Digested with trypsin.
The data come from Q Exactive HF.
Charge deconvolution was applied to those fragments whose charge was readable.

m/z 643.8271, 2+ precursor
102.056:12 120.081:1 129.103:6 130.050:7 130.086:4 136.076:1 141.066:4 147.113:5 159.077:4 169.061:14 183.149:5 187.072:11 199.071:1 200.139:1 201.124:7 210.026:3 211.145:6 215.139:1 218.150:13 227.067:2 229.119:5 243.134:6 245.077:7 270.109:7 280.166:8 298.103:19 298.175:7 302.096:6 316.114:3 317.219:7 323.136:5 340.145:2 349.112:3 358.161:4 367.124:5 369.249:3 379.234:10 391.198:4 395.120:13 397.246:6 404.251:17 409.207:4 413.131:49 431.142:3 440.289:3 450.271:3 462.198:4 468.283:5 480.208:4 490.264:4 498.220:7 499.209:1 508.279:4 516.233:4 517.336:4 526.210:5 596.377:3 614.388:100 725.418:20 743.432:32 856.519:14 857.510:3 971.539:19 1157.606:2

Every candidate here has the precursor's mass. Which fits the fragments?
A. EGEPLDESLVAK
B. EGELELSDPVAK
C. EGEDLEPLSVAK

C, i.e. EGEDLEPLSVAK.

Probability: 0.99
What each peak is:
* 102.056 = a1
* 129.103 = y1-18
* 130.086 = y1-17
* 147.113 = y1
* 159.077 = a2
* 169.061 = b2-18
* 183.149 = internal PL-28
* 187.072 = b2
* 200.139 = y2-18
* 201.124 = y2-17
* 211.145 = internal PL
* 215.139 = internal LE-28
* 218.150 = y2
* 227.067 = internal ED-18
* 229.119 = internal DL
* 243.134 = internal LE
* 245.077 = internal ED
* 280.166 = internal PLS-18
* 298.103 = b3-18
* 298.175 = internal PLS
* 302.096 = internal GED
* 316.114 = b3
* 317.219 = y3
* 358.161 = internal EDL
* 397.246 = internal PLSV
* 404.251 = y4
* 413.131 = b4-18
* 431.142 = b4
* 468.283 = internal PLSVA
* 517.336 = y5
* 526.210 = b5-18
* 596.377 = y6-18
* 614.388 = y6
* 725.418 = y7-18
* 743.432 = y7
* 856.519 = y8
* 971.539 = y9
* 1157.606 = y11